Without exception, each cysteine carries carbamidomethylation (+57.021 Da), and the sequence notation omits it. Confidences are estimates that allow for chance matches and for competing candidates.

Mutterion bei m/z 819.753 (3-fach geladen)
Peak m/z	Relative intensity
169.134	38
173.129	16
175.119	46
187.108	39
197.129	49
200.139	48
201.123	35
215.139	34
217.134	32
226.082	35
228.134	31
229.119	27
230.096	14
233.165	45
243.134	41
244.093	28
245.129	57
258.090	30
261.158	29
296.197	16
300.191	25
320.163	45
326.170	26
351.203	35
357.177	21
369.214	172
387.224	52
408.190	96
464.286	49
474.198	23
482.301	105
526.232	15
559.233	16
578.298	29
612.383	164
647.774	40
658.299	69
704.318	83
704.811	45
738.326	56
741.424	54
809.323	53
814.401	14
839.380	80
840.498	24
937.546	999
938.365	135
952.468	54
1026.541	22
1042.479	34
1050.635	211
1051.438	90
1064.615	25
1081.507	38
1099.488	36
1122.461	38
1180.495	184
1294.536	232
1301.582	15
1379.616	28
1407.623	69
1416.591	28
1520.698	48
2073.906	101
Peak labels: y1 +R at 175.12, y5 at 612.38, y6 +E at 741.42, y7 +V at 840.50, y8 +P at 937.55, y9 +L at 1050.64, b7 at 809.32, b8 +E at 938.37, b9 +L at 1051.44, b9++ at 526.23, b10 +E at 1180.50, b11 +N at 1294.54, b11++ at 647.77, b12 +I at 1407.62, b12++ at 704.32, b13 +L at 1520.70, internal-PV-CO at 169.13, internal-PV at 197.13, internal-NI-CO at 200.14, internal-VE-CO at 201.12, internal-EL-CO at 215.14, internal-EN-H2O at 226.08, internal-NI at 228.13, internal-VE at 229.12, internal-EL at 243.13, internal-EN at 244.09, internal-PVE at 326.17, internal-LEN at 357.18
Peptide: DGRFSMDELENILPVEPNLLR
How sure: 99%
Mods: none
Molecular formula: C107H173N29O35S
Intensity explained: 64%
Bonds covered: 11 of 20
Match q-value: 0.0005

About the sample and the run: The material is from Nematostella vectensis. Digest: trypsin. Spectra from Q Exactive. Peaks come from MaxQuant's processed lists, in which most multiply charged fragments are given as 1+.